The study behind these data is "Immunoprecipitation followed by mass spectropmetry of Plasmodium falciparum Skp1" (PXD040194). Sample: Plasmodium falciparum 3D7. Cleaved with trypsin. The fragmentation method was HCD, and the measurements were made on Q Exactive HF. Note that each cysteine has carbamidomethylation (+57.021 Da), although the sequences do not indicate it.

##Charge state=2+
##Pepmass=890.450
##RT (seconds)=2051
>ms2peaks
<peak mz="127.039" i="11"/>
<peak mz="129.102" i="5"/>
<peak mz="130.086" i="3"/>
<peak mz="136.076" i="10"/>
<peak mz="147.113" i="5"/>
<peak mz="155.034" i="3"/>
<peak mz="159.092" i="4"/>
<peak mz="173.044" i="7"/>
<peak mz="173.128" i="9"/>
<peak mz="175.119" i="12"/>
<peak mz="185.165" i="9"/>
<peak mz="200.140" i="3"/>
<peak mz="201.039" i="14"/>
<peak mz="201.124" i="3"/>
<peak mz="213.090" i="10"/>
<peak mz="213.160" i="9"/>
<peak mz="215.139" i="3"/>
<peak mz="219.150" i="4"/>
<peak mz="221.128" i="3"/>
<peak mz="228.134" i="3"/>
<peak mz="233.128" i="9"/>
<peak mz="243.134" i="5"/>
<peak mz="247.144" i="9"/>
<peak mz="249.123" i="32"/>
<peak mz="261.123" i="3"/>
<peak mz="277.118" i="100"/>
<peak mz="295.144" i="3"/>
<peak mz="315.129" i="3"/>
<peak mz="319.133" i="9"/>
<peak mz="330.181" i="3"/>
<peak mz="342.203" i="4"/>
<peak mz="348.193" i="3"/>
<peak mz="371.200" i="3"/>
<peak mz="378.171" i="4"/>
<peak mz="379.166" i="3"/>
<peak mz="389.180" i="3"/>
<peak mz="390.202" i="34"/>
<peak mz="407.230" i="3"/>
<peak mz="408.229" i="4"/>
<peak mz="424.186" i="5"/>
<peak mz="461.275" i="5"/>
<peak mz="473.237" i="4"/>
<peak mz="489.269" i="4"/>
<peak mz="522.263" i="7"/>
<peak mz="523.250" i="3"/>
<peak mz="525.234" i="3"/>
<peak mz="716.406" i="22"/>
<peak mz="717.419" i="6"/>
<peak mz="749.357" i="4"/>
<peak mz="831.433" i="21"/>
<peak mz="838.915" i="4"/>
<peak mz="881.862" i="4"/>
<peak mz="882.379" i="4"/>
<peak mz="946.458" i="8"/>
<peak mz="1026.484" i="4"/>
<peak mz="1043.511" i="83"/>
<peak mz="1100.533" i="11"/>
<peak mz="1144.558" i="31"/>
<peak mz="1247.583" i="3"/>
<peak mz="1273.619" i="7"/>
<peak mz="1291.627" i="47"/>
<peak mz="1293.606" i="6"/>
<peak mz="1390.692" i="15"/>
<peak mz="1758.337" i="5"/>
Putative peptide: FEIVFTPDDNSQVLR
Estimated probability: 99%
Formula: C80H122N20O26; Calculated mass: 1778.8839 Da; Cleavages seen: 9 of 14; Protein: Isocitrate dehydrogenase [NADP] (PF3D7_1345700, Q8I6T2); Residues: 181-195; Organism: Plasmodium falciparum
Identified fragments: 175.119 y1, 185.165 int(IV-28), 200.140 int(QV-28), 213.160 int(IV), 215.139 int(EI-28), 219.150 int(VF-28), 228.134 int(QV), 243.134 int(EI), 247.144 int(VF), 249.123 a2, 277.118 b2, 330.181 int(VFT-18), 342.203 int(EIV), 348.193 int(VFT), 390.202 b3, 461.275 a4, 489.269 b4, 522.263 y9^2, 716.406 y6, 831.433 y7, 946.458 y8, 1026.484 y9-17, 1043.511 y9, 1144.558 y10, 1273.619 y11-18, 1291.627 y11, 1390.692 y12